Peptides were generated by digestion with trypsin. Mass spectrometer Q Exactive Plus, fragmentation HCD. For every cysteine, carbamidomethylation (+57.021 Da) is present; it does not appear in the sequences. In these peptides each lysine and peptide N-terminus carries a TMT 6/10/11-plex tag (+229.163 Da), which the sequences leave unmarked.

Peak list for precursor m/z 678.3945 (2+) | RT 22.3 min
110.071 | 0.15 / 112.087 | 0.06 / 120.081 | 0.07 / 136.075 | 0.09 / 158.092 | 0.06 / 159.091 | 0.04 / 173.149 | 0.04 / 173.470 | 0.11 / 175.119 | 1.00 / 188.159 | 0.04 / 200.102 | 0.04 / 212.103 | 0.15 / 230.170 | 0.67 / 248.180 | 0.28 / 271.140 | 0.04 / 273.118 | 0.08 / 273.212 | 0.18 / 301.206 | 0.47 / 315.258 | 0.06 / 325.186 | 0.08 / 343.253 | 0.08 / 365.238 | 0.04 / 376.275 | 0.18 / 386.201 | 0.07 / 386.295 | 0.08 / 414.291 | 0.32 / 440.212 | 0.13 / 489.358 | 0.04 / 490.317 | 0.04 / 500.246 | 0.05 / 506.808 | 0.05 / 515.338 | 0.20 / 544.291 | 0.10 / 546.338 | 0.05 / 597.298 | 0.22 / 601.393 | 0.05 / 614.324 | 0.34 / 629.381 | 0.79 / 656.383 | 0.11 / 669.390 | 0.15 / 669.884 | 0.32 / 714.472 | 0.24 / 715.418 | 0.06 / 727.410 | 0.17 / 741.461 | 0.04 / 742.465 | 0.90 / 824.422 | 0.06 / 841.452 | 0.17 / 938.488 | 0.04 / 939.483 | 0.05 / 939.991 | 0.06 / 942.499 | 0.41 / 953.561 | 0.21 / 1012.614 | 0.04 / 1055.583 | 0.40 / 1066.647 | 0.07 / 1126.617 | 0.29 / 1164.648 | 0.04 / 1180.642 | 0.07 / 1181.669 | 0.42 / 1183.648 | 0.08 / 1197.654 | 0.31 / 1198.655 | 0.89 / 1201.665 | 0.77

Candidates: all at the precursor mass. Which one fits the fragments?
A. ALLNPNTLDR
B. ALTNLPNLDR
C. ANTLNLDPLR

(B)

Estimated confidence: confident
Fragment annotation: 112.087 -> imm. R-NH3; 158.092 -> y1-NH3; 175.119 -> y1; 212.103 -> int PN; 230.170 -> cleaved tag; 273.118 -> y2-NH3; 273.212 -> a1; 301.206 -> b1; 325.186 -> int NLP; 386.201 -> y3-NH3; 386.295 -> a2; 414.291 -> b2; 440.212 -> int PNLD; 500.246 -> y4-NH3; 515.338 -> b3; 597.298 -> y5-NH3; 614.324 -> y5; 629.381 -> b4; 669.390 -> prec-H2O^2+; 669.884 -> prec-NH3^2+; 714.472 -> a5; 727.410 -> y6; 742.465 -> b5; 824.422 -> y7-NH3; 841.452 -> y7; 942.499 -> y8; 953.561 -> b7; 1055.583 -> y9; 1066.647 -> b8; 1164.648 -> b9-NH3; 1181.669 -> b9